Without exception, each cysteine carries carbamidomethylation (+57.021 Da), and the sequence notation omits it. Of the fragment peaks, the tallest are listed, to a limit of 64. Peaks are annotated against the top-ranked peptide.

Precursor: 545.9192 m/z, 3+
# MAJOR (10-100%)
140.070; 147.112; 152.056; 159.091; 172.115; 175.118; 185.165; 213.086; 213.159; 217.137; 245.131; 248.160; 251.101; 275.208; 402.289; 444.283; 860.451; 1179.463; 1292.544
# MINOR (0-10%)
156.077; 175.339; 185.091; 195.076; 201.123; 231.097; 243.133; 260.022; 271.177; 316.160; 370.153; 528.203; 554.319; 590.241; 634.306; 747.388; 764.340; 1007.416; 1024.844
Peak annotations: 147.112 [y(1)]; 275.208 [y(2)]; 634.306 [y(5)]; 1007.416 [y(8)]; 1179.463 [y(10)]; 590.241 [y(10)^2+]; 1292.544 [y(11)]; 245.131 [b(2)]; 217.137 [a(2)]
Interpretation: MIVLGDDEEDEDKK (0.99)
Mods: none | Elemental formula: C67H110N16O29S | Precursor mass error: +0.8 ppm | Cleavages seen: 7 of 13 | Protein: Ribosomal RNA-processing protein 12-like conserved domain-containing protein (CELE_Y46E12BL.2, Q965N8) | Protein positions: 1179-1192

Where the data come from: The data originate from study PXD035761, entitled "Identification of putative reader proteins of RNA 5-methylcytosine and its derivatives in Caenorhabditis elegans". The sample originates from Caenorhabditis elegans. The sample: material: whole worm lysate, RNA bait pulldown; time: gravid adult; medium: NGM plates with E. coli HB101. Proteins were subjected to digestion with trypsin. Recorded on Q Exactive. These are deconvoluted peaks, so an ion of higher charge, the precursor included, can appear at its 1+ m/z.